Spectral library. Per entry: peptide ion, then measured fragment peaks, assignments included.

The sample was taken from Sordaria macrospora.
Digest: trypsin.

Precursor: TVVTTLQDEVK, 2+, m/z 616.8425
86.096; 3 immonium L/I
101.071; 5 immonium Q
102.055; 4 immonium E
120.081; 5
128.107; 4
136.076; 9
147.112; 5 y1
171.148; 1
173.128; 100 a2
175.119; 2
183.112; 1 b2-H2O
185.091; 1
199.072; 1
201.123; 73 b2
215.139; 8 internal TL
217.081; 2
219.148; 3
234.144; 2
242.150; 1 internal LQ
246.180; 3 y2
247.143; 2
255.170; 1
257.197; 5
266.149; 2
284.160; 5
288.118; 1
300.191; 9 b3
305.182; 2
312.155; 2
357.214; 1 y3-H2O
375.223; 2 y3
393.710; 1
404.250; 1
449.236; 1
472.203; 1 internal QDEV
475.287; 2
490.251; 9 y4
498.768; 4
507.771; 1 y9-H2O++
554.259; 6
559.265; 2
600.298; 2 y5-H2O
601.279; 3 y5-NH3
604.326; 4
688.310; 2
701.321; 6
703.395; 2
731.395; 16 y6
769.374; 2
774.430; 4
786.403; 5
787.375; 1
830.356; 1
832.441; 26 y7
887.455; 2
897.446; 1
915.474; 1 y8-H2O
933.487; 55 y8
943.481; 2
986.517; 2
990.501; 5
1014.541; 2 y9-H2O
1032.558; 54 y9
1033.543; 2
Posterior probability: 99%